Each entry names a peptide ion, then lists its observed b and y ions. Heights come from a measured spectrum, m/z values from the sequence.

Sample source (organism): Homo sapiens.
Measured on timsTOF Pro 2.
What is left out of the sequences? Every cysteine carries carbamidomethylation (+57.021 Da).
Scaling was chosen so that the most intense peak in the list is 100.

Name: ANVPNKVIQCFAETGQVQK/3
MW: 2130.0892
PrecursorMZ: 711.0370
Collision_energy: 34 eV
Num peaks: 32
275.1714 50 y2
285.1557 35 b3
362.2110 83 b7²⁺
374.2398 32 y3
382.2085 25 b4
395.2087 60 y7²⁺
418.7531 86 b8²⁺
482.7823 85 b9²⁺
502.2984 12 y4
504.2614 60 y9²⁺
559.3198 51 y5
562.7977 50 b10²⁺
624.3464 63 b6
660.3675 26 y6
723.4148 74 b7
789.4101 92 y7
815.4063 57 b15²⁺
818.4298 95 y14²⁺
836.4988 30 b8
860.4472 80 y8
875.4512 63 y15²⁺
923.9777 100 y16²⁺
964.5574 12 b9
973.5118 26 y17²⁺
1007.5156 37 y9
1124.5881 30 b10
1167.5463 12 y10
1271.6565 60 b11
1295.6049 12 y11
1408.6890 36 y12
1507.7573 12 y13
1572.7839 13 b14

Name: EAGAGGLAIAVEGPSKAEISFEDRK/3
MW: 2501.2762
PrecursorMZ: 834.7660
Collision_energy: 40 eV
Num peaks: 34
258.1085 59 b3
303.2139 32 y2
329.1456 80 b4
386.1670 53 b5
391.1956 80 y6²⁺
418.2408 16 y3
443.1885 16 b6
547.2834 29 y4
556.2726 53 b7
611.8250 60 y10²⁺
627.3097 16 b8
655.3409 65 y11²⁺
694.3519 15 y5
703.8674 59 y12²⁺
732.3781 60 y13²⁺
740.3937 71 b9
781.3839 28 y6
796.8994 75 y14²⁺
811.4308 37 b10
846.4336 60 y15²⁺
881.9521 100 y16²⁺
894.4680 59 y7
938.4942 84 y17²⁺
974.0128 83 y18²⁺
1023.5106 16 y8
1030.5548 28 y19²⁺
1059.0656 77 y20²⁺
1087.5762 85 y21²⁺
1123.0947 15 y22²⁺
1151.6055 59 y23²⁺
1222.6426 13 y10
1309.6747 15 y11
1406.7274 15 y12
1463.7489 13 y13

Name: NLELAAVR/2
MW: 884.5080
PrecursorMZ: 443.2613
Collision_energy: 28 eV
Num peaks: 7
228.1343 45 b2
345.2245 25 y3
357.1768 35 b3
416.2616 100 y4
529.3456 45 y5
658.3882 68 y6
771.4723 8 y7

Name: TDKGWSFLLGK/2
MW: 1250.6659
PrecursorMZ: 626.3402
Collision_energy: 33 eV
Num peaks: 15
204.1343 31 y2
217.0819 26 b2
317.2183 79 y3
402.1983 21 b4
430.3024 19 y4
577.3708 17 y5
588.2776 18 b5
664.4028 20 y6
675.3097 32 b6
822.3781 8 b7
850.4822 37 y7
907.5036 100 y8
935.4622 8 b8
1035.5986 10 y9
1150.6255 23 y10

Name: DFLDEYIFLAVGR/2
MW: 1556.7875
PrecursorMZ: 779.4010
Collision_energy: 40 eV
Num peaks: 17
232.1404 27 y2
263.1026 56 b2
331.2088 100 y3
376.1867 53 b3
402.2459 51 y4
491.2137 46 b4
515.3300 94 y5
620.2562 43 b5
662.3984 98 y6
775.4825 86 y7
783.3196 28 b6
938.5458 37 y8
1043.4720 8 b8
1067.5884 13 y9
1156.5562 6 b9
1182.6154 79 y10
1295.6995 14 y11

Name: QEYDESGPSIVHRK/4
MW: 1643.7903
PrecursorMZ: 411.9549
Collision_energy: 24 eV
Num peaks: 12
258.1085 70 b2
303.2139 42 y2
370.2323 9 y6²⁺
418.7587 22 y7²⁺
421.1718 48 b3
440.2728 17 y3
447.2694 100 y8²⁺
490.7854 42 y9²⁺
536.1987 31 b4
539.3412 41 y4
652.4253 22 y5
739.4573 22 y6

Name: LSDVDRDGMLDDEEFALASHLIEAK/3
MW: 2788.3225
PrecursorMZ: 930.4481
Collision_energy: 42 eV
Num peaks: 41
347.1925 53 y3
355.7134 35 y6²⁺
399.2294 31 y7²⁺
415.2187 14 b4
460.2766 13 y4
491.2900 100 y9²⁺
526.8086 57 y10²⁺
530.2457 21 b5
551.7635 23 b10²⁺
573.3607 26 y5
600.3428 12 y11²⁺
664.8641 22 y12²⁺
666.7905 30 b12²⁺
686.3468 45 b6
710.4196 22 y6
731.3118 11 b13²⁺
786.8989 22 y14²⁺
795.8331 24 b14²⁺
797.4516 58 y7
801.3737 72 b7
868.4887 96 y8
869.3672 33 b15²⁺
900.9543 33 y16²⁺
904.8858 28 b16²⁺
981.5728 68 y9
989.4357 27 b9
994.9854 39 y18²⁺
1052.6099 26 y10
1102.5198 24 b10
1108.9918 11 b20²⁺
1165.5339 23 b21²⁺
1199.6783 23 y11
1217.5466 56 b11
1222.0759 13 b22²⁺
1286.5972 45 b23²⁺
1322.1157 54 b24²⁺
1328.7208 12 y12
1332.5736 36 b12
1457.7634 47 y13
1461.6162 12 b13
1572.7904 29 y14

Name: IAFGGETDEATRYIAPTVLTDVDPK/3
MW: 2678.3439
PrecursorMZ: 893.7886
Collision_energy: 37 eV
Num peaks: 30
244.1656 48 y2
332.1969 13 b3
446.2398 47 b5
542.7979 67 y10²⁺
573.2878 44 y5
575.2824 12 b6
578.3164 54 y11²⁺
624.7964 11 b12²⁺
674.3356 45 y6
706.3281 61 b13²⁺
762.8701 57 b14²⁺
787.4196 48 y7
798.3887 16 b15²⁺
886.4880 44 y8
897.4388 100 b17²⁺
946.9731 44 b18²⁺
1003.5151 11 b19²⁺
1053.0416 65 y19²⁺
1054.0389 11 b20²⁺
1084.5885 31 y10
1117.5630 15 y20²⁺
1146.0737 26 y21²⁺
1155.6256 60 y11
1174.5845 24 y22²⁺
1218.6001 24 b23²⁺
1248.1187 37 y23²⁺
1283.6372 79 y24²⁺
1411.6488 28 b13
1524.7329 25 b14
1595.7700 66 b15